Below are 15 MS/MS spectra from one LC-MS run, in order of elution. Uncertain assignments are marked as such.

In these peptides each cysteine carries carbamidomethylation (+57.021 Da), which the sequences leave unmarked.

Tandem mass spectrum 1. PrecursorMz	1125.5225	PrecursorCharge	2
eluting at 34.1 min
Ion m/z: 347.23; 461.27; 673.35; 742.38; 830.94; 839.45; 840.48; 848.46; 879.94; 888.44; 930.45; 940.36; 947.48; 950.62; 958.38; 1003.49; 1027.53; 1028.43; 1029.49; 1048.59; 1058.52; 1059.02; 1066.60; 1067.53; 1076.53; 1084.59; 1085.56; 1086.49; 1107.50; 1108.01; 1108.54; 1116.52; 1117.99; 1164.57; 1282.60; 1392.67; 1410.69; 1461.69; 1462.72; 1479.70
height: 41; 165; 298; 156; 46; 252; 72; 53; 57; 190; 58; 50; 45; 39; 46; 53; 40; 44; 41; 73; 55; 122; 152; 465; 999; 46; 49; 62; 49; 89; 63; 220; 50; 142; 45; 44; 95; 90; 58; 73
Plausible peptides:
  EETN(deam)GPSNQKPVKS(ph)PDNSIK: 0.90
Precursor error: +4.1 ppm | Share of listed intensity explained: 65%
Ion assignments: 1076.53 -> precursor-H3PO4++; 673.35 -> y6; 839.45 -> y16-H3PO4++; 1116.52 -> precursor-H2O++; 888.44 -> y16++; 461.27 -> y4; 742.38 -> y7-H3PO4; 1066.60 -> y10-H3PO4; 1164.57 -> y10; 1410.69 -> b13; 1479.70 -> b14-H3PO4; 879.94 -> y16-NH3++; 1003.49 -> b19-H3PO4++; 940.36 -> b9-H2O; 958.38 -> b9; 947.48 -> y18-H3PO4++; 1282.60 -> b12; 1392.67 -> b13-H2O; 347.23 -> y3

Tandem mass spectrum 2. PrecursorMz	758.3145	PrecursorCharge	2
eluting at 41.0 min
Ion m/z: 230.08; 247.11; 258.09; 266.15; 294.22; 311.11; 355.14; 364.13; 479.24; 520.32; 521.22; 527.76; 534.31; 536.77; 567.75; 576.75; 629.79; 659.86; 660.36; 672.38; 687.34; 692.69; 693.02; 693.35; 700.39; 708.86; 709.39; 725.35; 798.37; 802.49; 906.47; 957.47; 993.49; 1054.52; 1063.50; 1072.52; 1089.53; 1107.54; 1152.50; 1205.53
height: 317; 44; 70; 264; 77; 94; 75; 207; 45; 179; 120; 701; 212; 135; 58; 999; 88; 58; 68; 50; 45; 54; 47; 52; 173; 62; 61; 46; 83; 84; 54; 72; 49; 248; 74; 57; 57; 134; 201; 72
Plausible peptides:
  YM(ox)NSDTTS(ph)PELR(+6): 0.55
  YM(ox)NSDT(ph)TSPELR(+6): 0.10
  YM(ox)NSDTT(ph)SPELR(+6): 0.10
  YM(ox)NS(ph)DTTSPELR(+6): 0.05
  none of these: 0.20
Ion assignments under the best match: 520.32 -> y4; 1107.54 -> y10-H3PO4; 311.11 -> b2; 294.22 -> y2; 1205.53 -> y10; 906.47 -> y8-H3PO4; 993.49 -> y9-H3PO4; 247.11 -> b2-CH4SO

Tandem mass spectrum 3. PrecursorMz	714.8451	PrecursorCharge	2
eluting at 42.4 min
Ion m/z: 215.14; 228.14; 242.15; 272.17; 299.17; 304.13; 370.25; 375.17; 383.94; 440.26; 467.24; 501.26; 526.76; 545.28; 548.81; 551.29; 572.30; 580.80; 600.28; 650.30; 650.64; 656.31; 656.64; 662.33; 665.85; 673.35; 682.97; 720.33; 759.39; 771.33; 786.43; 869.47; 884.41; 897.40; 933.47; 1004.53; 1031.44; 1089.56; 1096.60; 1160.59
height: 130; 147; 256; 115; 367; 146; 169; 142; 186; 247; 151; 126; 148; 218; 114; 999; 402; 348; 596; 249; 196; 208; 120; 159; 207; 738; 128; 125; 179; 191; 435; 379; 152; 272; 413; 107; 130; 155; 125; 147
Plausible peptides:
  AVAGVM(ox)ITAS(ph)HNR(+6): 0.99
Precursor error: +4.8 ppm | Share of listed intensity explained: 51% | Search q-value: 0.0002
Ion assignments: 673.35 -> y6-H3PO4; 786.43 -> y7-H3PO4; 933.47 -> y8-H3PO4; 572.30 -> y5-H3PO4; 299.17 -> b4; 580.80 -> y11-H3PO4++; 242.15 -> b3; 545.28 -> b6; 665.85 -> precursor-H3PO4++; 771.33 -> y6; 1089.56 -> y10-H3PO4; 884.41 -> y7; 467.24 -> y8-H3PO4++; 1160.59 -> y11-H3PO4; 228.14 -> int(VAG); 304.13 -> int(GVM(ox)); 375.17 -> int(AGVM(ox)); 1031.44 -> y8; 215.14 -> int(IT); 501.26 -> y4-H3PO4

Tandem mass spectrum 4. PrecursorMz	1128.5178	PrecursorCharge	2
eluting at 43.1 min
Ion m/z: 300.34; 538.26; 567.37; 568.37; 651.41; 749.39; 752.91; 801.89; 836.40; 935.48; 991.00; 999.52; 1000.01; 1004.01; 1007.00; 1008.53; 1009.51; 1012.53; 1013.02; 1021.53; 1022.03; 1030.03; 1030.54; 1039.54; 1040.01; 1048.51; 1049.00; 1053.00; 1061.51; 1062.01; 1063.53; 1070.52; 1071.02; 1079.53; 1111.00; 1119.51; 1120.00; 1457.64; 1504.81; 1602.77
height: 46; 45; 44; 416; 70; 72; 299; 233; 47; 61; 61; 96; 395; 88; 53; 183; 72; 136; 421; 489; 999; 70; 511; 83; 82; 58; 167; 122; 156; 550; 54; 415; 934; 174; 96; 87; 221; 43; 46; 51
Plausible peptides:
  QGSITS(ph)PQANEQSVT(ph)PQR(+6)R(+6): 0.80
  QGS(ph)ITSPQANEQSVT(ph)PQR(+6)R(+6): 0.05
Ion assignments under the best match: 568.37 -> y4; 752.91 -> y13-H3PO4++; 801.89 -> y13++; 1120.00 -> precursor-NH3++; 1079.53 -> precursor-H3PO4++; 1119.51 -> precursor-H2O++; 749.39 -> y5; 651.41 -> y5-H3PO4; 935.48 -> y7; 1063.53 -> y8; 1602.77 -> y13; 836.40 -> y14-H3PO4++; 1504.81 -> y13-H3PO4

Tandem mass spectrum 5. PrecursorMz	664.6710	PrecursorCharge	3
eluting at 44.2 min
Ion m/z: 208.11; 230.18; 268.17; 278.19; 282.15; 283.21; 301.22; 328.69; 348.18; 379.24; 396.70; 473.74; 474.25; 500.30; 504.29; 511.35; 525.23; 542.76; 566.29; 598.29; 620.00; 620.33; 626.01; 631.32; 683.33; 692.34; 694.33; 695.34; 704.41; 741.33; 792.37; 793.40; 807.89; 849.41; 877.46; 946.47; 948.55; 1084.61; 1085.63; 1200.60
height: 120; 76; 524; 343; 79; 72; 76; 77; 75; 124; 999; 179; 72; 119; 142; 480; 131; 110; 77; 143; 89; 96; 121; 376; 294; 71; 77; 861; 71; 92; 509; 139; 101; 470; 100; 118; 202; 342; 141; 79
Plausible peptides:
  K(+4)PAPLPPS(ph)SSPGPPSQDSR(+6): 0.35
  K(+4)PAPLPPSSS(ph)PGPPSQDSR(+6): 0.30
  K(+4)PAPLPPSS(ph)SPGPPSQDSR(+6): 0.30
Ion assignments under the best match: 396.70 -> y7++; 695.34 -> y6; 268.17 -> y2; 511.35 -> b5; 849.41 -> y8; 948.55 -> b10-H3PO4; 473.74 -> y9++; 598.29 -> y5; 525.23 -> int(PPSQD); 379.24 -> int(PAPL); 946.47 -> y9; 741.33 -> y14++; 282.15 -> int(PPS); 1200.60 -> b12; 301.22 -> b3; 230.18 -> b2; 348.18 -> y6++; 283.21 -> b3-H2O; 692.34 -> y14-H3PO4++

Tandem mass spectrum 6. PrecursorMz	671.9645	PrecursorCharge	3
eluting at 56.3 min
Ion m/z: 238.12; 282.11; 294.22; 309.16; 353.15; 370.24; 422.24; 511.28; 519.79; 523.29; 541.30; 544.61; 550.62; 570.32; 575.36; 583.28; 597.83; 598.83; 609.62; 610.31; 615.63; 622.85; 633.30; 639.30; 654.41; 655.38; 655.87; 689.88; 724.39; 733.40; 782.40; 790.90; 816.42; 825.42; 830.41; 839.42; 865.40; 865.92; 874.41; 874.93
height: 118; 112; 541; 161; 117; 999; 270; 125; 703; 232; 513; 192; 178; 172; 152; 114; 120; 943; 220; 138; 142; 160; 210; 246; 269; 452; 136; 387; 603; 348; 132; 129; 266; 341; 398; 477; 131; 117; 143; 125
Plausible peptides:
  APS(ph)DSS(ph)LGTPSDGR(+6)PELR(+6): 0.90
  APS(ph)DS(ph)SLGTPSDGR(+6)PELR(+6): 0.05
Precursor error: +3.6 ppm | Share of listed intensity explained: 44% | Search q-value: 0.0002
Ion assignments under the best match: 370.24 -> y6++; 598.83 -> y11++; 519.79 -> y9++; 294.22 -> y2; 689.88 -> y13-H3PO4++; 733.40 -> y14-H3PO4++; 639.30 -> precursor-H3PO4+++; 570.32 -> y10++; 874.41 -> y16-H3PO4++; 790.90 -> y15-H3PO4++; 511.28 -> y9-NH3++; 238.12 -> b3-H3PO4; 353.15 -> b4-H3PO4

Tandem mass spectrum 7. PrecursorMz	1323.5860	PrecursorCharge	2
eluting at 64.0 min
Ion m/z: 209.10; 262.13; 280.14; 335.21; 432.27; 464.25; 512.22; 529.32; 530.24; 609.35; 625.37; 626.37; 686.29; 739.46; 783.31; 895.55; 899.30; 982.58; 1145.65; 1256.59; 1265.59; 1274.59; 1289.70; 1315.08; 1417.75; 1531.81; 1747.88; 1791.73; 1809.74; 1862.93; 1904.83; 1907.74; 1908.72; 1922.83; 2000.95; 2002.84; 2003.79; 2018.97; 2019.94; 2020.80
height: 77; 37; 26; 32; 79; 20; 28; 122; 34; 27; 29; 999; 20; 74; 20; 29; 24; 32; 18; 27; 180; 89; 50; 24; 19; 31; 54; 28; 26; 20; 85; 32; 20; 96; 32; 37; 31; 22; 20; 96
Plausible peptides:
  HAASYS(ph)SDSENQGSYSGVIPPPPGR(+6): 0.50
  HAASYSS(ph)DSENQGSYSGVIPPPPGR(+6): 0.45
Ion assignments under the best match: 626.37 -> y6; 529.32 -> y5; 2020.80 -> b19; 1922.83 -> b19-H3PO4; 1274.59 -> precursor-H3PO4++; 432.27 -> y4; 209.10 -> b2; 739.46 -> y7; 1747.88 -> y17; 1289.70 -> y13; 262.13 -> b3-H2O; 530.24 -> b5; 982.58 -> y10; 335.21 -> y3; 2003.79 -> b19-NH3; 1531.81 -> y15; 895.55 -> y9; 512.22 -> b5-H2O; 609.35 -> y6-NH3; 1809.74 -> b18-H3PO4; 280.14 -> b3; 1315.08 -> precursor-NH3++; 899.30 -> b8; 2018.97 -> y20-H3PO4; 686.29 -> b7-H3PO4; 1417.75 -> y14; 1145.65 -> y11

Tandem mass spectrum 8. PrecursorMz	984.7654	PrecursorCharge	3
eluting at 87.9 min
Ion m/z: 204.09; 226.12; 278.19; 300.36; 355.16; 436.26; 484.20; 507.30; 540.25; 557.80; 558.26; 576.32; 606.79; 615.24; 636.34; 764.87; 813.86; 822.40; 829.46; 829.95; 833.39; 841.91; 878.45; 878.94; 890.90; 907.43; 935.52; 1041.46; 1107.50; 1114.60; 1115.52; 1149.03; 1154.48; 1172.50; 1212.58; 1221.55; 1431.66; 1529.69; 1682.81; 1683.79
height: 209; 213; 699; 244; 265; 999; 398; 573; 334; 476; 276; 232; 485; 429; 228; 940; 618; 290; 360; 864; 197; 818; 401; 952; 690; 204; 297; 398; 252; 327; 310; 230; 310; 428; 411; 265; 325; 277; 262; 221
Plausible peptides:
  MPETVPQEEMPGPPLNSES(ph)GEEAPTGR(+6): 0.60
  MPETVPQEEMPGPPLNS(ph)ESGEEAPTGR(+6): 0.30
Ion assignments under the best match: 436.26 -> y4; 764.87 -> y15-H3PO4++; 841.91 -> y17-H3PO4++; 890.90 -> y17++; 813.86 -> y15++; 507.30 -> y5; 615.24 -> int(PQEEM); 1172.50 -> b10; 484.20 -> int(PQEE); 1041.46 -> b9; 540.25 -> b5-H2O; 1154.48 -> b10-H2O; 822.40 -> y8; 558.26 -> b5; 355.16 -> int(PQE); 1221.55 -> y12-H3PO4; 1682.81 -> y17-H3PO4; 1107.50 -> y11-H3PO4; 576.32 -> int(PGPPLN); 1149.03 -> y22-H3PO4++; 636.34 -> y6; 226.12 -> int(PQ); 907.43 -> y18-H3PO4++

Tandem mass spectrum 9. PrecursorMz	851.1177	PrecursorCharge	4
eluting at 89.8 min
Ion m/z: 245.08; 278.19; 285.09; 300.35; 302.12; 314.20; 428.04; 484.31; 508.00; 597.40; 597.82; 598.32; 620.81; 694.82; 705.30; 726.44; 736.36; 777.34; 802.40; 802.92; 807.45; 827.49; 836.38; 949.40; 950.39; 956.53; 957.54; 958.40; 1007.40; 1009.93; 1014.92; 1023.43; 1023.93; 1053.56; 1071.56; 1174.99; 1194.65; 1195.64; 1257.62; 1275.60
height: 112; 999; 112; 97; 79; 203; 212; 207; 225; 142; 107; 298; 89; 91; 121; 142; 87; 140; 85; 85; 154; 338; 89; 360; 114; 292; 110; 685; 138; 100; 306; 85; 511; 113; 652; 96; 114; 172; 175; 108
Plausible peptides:
  S(ph)STHGEAAAETDSR(+6)PADEDMWDETELGLYK(+4): 0.35
  SS(ph)THGEAAAETDSR(+6)PADEDMWDETELGLYK(+4): 0.30
  SST(ph)HGEAAAETDSR(+6)PADEDMWDETELGLYK(+4): 0.15
  SSTHGEAAAETDS(ph)R(+6)PADEDMWDETELGLYK(+4): 0.05
  none of these: 0.15
Ion assignments under the best match: 958.40 -> b19-H3PO4++; 1071.56 -> y9; 1023.93 -> b20-H3PO4++; 827.49 -> y7; 956.53 -> y8; 484.31 -> y4; 314.20 -> y2; 1257.62 -> y10; 726.44 -> y6; 597.40 -> y5; 1007.40 -> b19++; 1053.56 -> y9-H2O; 245.08 -> int(DE); 694.82 -> b14-H3PO4++; 836.38 -> b17-H3PO4++; 620.81 -> y10-NH3++; 302.12 -> int(WD)

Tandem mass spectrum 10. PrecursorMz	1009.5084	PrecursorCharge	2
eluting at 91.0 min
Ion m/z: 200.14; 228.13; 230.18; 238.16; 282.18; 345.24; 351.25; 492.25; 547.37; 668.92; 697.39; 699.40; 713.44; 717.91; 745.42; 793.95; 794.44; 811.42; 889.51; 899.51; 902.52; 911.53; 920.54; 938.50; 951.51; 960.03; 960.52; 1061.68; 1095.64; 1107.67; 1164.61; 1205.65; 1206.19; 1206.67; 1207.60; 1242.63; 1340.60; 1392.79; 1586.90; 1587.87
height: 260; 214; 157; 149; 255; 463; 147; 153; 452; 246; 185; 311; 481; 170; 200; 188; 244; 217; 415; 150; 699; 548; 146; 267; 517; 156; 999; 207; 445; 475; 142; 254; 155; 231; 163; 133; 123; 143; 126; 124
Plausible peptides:
  DLSTS(ph)PK(+4)PSPIPS(ph)PVLGR(+6): 0.50
  DLS(ph)TSPK(+4)PSPIPS(ph)PVLGR(+6): 0.30
  DLST(ph)SPK(+4)PSPIPS(ph)PVLGR(+6): 0.10
Ion assignments under the best match: 960.52 -> precursor-H3PO4++; 713.44 -> y7-H3PO4; 1107.67 -> y11-H3PO4; 547.37 -> y5; 1205.65 -> y11; 668.92 -> y13-H3PO4++; 1206.67 -> b12-H3PO4; 811.42 -> y7; 717.91 -> y13++; 1207.60 -> b11; 238.16 -> y2; 351.25 -> y3

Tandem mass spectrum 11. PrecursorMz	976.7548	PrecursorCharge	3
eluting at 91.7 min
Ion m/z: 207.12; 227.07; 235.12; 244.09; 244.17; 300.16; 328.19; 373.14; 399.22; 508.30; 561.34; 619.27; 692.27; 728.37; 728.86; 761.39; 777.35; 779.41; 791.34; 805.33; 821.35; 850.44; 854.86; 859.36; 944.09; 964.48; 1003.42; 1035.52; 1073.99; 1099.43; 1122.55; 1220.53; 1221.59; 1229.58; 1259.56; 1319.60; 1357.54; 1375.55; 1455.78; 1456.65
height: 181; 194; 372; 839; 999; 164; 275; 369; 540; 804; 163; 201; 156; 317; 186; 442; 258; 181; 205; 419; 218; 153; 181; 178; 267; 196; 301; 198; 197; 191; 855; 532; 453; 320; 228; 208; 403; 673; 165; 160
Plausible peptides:
  DQEPDVHYDFEPHVSANAWS(ph)PVM(ox)R(+6): 0.65
  DQEPDVHYDFEPHVSANAW(ox)S(ph)PVMR(+6): 0.30
Ion assignments under the best match: 1122.55 -> y10-H3PO4; 244.09 -> b2; 1375.55 -> b11; 1220.53 -> y10; 805.33 -> b13++; 1357.54 -> b11-H2O; 235.12 -> int(PH); 373.14 -> b3; 1229.58 -> y21-H3PO4++; 728.37 -> y13-H3PO4++; 944.09 -> precursor-H3PO4+++; 777.35 -> y13++; 821.35 -> b7; 1319.60 -> y11; 1035.52 -> y9-H3PO4; 1073.99 -> y18-H3PO4++; 964.48 -> y8-H3PO4; 227.07 -> b2-NH3; 1099.43 -> b9; 854.86 -> b14++; 779.41 -> y6-H3PO4; 207.12 -> int(PH-CO); 859.36 -> y6-H2O; 1456.65 -> y12; 850.44 -> y7-H3PO4

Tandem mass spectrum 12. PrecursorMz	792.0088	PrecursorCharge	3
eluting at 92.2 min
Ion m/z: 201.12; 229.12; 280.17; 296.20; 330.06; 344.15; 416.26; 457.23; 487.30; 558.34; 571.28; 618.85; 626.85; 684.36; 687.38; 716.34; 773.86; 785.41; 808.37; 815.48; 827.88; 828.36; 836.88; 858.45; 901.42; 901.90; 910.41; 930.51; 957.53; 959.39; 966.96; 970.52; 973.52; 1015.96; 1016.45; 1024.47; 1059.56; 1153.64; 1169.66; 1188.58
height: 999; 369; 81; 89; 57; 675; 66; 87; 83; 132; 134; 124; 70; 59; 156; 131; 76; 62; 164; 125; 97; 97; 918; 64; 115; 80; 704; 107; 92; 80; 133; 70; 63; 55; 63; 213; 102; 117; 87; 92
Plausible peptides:
  DIDLFGS(ph)DNEEEDKEAAQLR: 0.99
Precursor error: +1.5 ppm | Share of listed intensity explained: 76% | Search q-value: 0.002
Ion assignments: 201.12 -> a2; 836.88 -> y15-H3PO4++; 910.41 -> y16-H3PO4++; 344.15 -> b3; 229.12 -> b2; 1024.47 -> y18-H3PO4++; 808.37 -> y14-H3PO4++; 687.38 -> y6; 966.96 -> y17-H3PO4++; 558.34 -> y5; 716.34 -> y12++; 815.48 -> y7; 930.51 -> y8; 1059.56 -> y9; 1188.58 -> y10; 457.23 -> b4; 487.30 -> y4; 959.39 -> y16++; 773.86 -> y13++; 416.26 -> y3

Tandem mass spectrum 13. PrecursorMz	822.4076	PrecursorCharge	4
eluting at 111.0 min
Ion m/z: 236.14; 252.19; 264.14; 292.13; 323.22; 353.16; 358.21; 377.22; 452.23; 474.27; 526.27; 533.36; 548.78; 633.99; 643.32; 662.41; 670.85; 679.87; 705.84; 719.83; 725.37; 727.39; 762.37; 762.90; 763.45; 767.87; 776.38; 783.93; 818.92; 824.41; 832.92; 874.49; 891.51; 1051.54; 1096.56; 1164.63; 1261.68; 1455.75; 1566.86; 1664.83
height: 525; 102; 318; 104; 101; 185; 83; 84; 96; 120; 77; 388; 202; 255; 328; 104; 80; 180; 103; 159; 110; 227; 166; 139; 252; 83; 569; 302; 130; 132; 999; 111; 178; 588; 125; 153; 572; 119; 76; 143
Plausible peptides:
  TNHVEGNR(+6)LS(ph)PFLIPS(ph)PPICQTEPLATK(+4): 0.99
Precursor error: +3.3 ppm | Share of listed intensity explained: 71% | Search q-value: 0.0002
Ion assignments: 832.92 -> b14++; 1051.54 -> y9; 1261.68 -> y11; 776.38 -> b13++; 533.36 -> y5; 783.93 -> b14-H3PO4++; 763.45 -> y7; 727.39 -> b13-H3PO4++; 548.78 -> b10-H3PO4++; 353.16 -> b3; 679.87 -> y12++; 891.51 -> y8; 719.83 -> b12++; 1164.63 -> y10; 1664.83 -> b14; 824.41 -> b14-NH3++; 1096.56 -> b10-H3PO4; 874.49 -> y8-NH3; 662.41 -> y6; 252.19 -> y2; 323.22 -> y3; 452.23 -> b4; 358.21 -> int(PFL); 767.87 -> b13-NH3++; 670.85 -> b12-H3PO4++; 526.27 -> y9++; 1566.86 -> b14-H3PO4

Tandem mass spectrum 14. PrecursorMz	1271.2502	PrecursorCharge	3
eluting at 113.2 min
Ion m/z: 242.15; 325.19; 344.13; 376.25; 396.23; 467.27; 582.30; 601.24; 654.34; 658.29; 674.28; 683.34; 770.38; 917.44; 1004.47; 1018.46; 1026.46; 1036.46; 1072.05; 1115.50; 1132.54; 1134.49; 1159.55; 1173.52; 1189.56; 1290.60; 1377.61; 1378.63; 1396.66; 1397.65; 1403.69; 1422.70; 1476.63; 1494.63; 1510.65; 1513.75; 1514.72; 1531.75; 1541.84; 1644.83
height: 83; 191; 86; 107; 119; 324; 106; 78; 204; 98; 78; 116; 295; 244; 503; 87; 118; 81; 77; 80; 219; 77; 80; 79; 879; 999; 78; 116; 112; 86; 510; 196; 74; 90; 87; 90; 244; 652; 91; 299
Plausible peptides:
  S(ph)TSTPNVHMVSTTAPM(ox)DSNLIQLTGQSFSTDAAGSR(+6): 0.80
  none of these: 0.20
Ion assignments: 1290.60 -> y13; 1189.56 -> y12; 1531.75 -> y15; 1403.69 -> y14; 1004.47 -> y10; 467.27 -> y5; 1644.83 -> y16; 770.38 -> y8; 917.44 -> y9; 1514.72 -> y15-NH3; 1132.54 -> y11; 325.19 -> y3; 396.23 -> y4; 683.34 -> y7; 1396.66 -> b14-H3PO4; 582.30 -> y6; 1494.63 -> b14; 1513.75 -> y15-H2O; 242.15 -> int(IQ); 1159.55 -> y22++; 1115.50 -> y11-NH3; 674.28 -> int(PM(ox)DSNL); 1476.63 -> b14-H2O

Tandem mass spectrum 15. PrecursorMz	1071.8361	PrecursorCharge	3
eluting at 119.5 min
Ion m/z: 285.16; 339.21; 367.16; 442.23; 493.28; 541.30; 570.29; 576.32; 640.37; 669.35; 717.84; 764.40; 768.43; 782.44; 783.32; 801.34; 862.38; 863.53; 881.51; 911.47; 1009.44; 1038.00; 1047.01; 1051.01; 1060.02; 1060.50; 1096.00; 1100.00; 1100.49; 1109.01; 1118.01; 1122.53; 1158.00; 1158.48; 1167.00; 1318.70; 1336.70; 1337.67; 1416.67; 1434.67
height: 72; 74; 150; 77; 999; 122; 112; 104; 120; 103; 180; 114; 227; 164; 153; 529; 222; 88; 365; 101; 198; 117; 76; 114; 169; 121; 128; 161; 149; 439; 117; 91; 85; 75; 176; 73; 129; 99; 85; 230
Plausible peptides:
  VVLGDGVQLPPGDYS(ph)TTPGGTLFSTT(ph)PGGTR(+6): 0.40
  VVLGDGVQLPPGDYSTT(ph)PGGTLFSTT(ph)PGGTR(+6): 0.30
  VVLGDGVQLPPGDYST(ph)TPGGTLFSTT(ph)PGGTR(+6): 0.10
  VVLGDGVQLPPGDY(ph)STTPGGTLFSTT(ph)PGGTR(+6): 0.05
  none of these: 0.15
Ion assignments under the best match: 493.28 -> y5; 881.51 -> b9; 1434.67 -> y14; 768.43 -> b8; 862.38 -> y8; 1009.44 -> y9; 717.84 -> y14++; 1167.00 -> y22++; 367.16 -> int(PPGD); 1336.70 -> y14-H3PO4; 541.30 -> b6; 640.37 -> b7; 1118.01 -> y22-H3PO4++; 764.40 -> y8-H3PO4; 576.32 -> y6-H3PO4; 911.47 -> y9-H3PO4; 1122.53 -> y10; 1416.67 -> y14-H2O; 1158.48 -> y22-NH3++; 339.21 -> y3; 285.16 -> int(GVQ)

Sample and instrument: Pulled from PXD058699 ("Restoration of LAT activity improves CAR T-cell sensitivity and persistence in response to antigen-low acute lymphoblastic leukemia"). This sample is of Homo sapiens origin. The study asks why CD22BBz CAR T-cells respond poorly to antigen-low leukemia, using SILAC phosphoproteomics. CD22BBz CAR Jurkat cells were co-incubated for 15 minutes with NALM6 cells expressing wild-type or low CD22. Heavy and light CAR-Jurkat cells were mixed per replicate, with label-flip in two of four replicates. Recorded for this sample: strain: Jurkat (CD22BBz CAR clone) co-incubated with NALM6; material: cells; time: 15 min co-incubation; extract: phosphopeptides (TiO2 and Fe-NTA enrichment); fraction: high pH fraction 11. The digest was prepared with trypsin. Fragmentation was carried out by HCD, with Q Exactive HF-X as the instrument.